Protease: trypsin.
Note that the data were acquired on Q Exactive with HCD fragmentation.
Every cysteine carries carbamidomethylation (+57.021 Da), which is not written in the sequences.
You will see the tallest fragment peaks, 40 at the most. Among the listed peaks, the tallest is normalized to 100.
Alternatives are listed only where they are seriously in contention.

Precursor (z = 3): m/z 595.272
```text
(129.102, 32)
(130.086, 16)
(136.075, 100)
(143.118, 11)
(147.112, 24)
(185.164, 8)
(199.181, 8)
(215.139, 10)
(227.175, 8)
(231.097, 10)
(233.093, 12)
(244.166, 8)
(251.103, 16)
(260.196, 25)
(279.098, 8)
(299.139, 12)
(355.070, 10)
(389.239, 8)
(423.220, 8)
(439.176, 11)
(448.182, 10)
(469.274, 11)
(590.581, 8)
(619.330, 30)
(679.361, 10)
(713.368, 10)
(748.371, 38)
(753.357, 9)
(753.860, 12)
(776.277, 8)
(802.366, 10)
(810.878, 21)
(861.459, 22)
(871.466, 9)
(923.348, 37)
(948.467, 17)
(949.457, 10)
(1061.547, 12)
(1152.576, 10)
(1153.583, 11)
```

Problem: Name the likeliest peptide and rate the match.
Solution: YDTDHSGFIETEELK 99%

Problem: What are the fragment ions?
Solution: 129.102 (y(1)-H2O), 130.086 (y(1)-NH3), 136.075 (immonium Y), 147.112 (y(1)), 231.097 (internal ET), 251.103 (a(2)), 260.196 (y(2)), 279.098 (b(2)), 389.239 (y(3)), 619.330 (y(5)), 748.371 (y(6)), 753.357 (y(13)++), 753.860 (y(13)++ 13C), 776.277 (b(7)), 802.366 (y(14)-NH3++), 810.878 (y(14)++), 861.459 (y(7)), 923.348 (b(8)), 1152.576 (y(10)), 1153.583 (y(10) 13C)

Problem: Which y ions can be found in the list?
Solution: y1, y2, y3, y5, y6, y7, y10, y13 and y14.

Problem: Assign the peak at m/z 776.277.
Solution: The ion b(7) gives the peak at m/z 776.277; it corresponds to the first 7 residues (YDTDHSG), charge 1+.

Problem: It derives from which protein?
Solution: Calbindin (Calb1, P12658), residues 110 to 124.

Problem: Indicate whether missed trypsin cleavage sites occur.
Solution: No missed sites.